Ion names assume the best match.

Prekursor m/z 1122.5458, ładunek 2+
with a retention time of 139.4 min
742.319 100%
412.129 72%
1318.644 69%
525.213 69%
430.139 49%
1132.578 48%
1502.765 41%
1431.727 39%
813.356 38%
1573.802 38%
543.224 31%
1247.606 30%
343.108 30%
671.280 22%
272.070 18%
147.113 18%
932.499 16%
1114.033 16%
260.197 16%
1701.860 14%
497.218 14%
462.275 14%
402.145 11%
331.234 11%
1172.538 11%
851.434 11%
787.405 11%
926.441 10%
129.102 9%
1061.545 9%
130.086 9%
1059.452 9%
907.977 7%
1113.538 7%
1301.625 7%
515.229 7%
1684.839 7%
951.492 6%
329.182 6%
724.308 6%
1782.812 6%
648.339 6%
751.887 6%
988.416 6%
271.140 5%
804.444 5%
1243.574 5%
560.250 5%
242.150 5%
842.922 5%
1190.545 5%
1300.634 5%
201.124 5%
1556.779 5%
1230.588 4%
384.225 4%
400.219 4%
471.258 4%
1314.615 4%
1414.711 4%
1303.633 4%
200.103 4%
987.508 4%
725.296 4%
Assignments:
ion	m/z
y1-H2O	129.102
y1-NH3	130.086
y1	147.113
internal-QA	200.103
internal-SL	201.124
internal-LQ	242.150
y2	260.197
internal-QAA	271.140
b2	272.070
internal-SLQ	329.182
y3	331.234
b3	343.108
internal-LQAA	384.225
internal-ASLQ	400.219
a4	402.145
b4-H2O	412.129
b4	430.139
y4	462.275
a5	515.229
b5-H2O	525.213
b5	543.224
y6	648.339
b6	671.280
b7-H2O	724.308
b7-NH3	725.296
b7	742.319
y14^2	751.887
y15^2	787.405
y7	804.444
b8	813.356
y16-NH3^2	842.922
y16^2	851.434
y17^2	907.977
b9	926.441
y8	932.499
y18^2	951.492
y9	1061.545
parent-H2O^2	1113.538
parent-NH3^2	1114.033
y10	1132.578
y11-NH3	1230.588
y11	1247.606
y12-H2O	1300.634
y12-NH3	1301.625
y12	1318.644
y13-NH3	1414.711
y13	1431.727
y14	1502.765
y15-NH3	1556.779
y15	1573.802
y16-NH3	1684.839
y16	1701.860
b17	1782.812
Proposed sequence: (pyro)-QC(cam)ASLQAAIADAEQRGEMALK (99%)
PTMs: cyclisation to pyroglutamate on the N-terminus and carbamidomethylation on C2
Elemental formula: C92H154N28O33S2
Precursor mass error: +4.3 ppm
Source protein: Keratin, type II cytoskeletal 6C (KRT6C, P48668)
Precursor neutral mass: 2243.077 Da
Order taken from the database: Q1-C2, G16-E17

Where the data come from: Sample organism: Homo sapiens. Recorded for this sample: material: stimulated saliva; extract: LysC and trypsin digest; method: nano-LC C18 reversed phase, Q Exactive HF, top12 DDA HCD. The peptides come from proteins digested with trypsin. These are HCD spectra.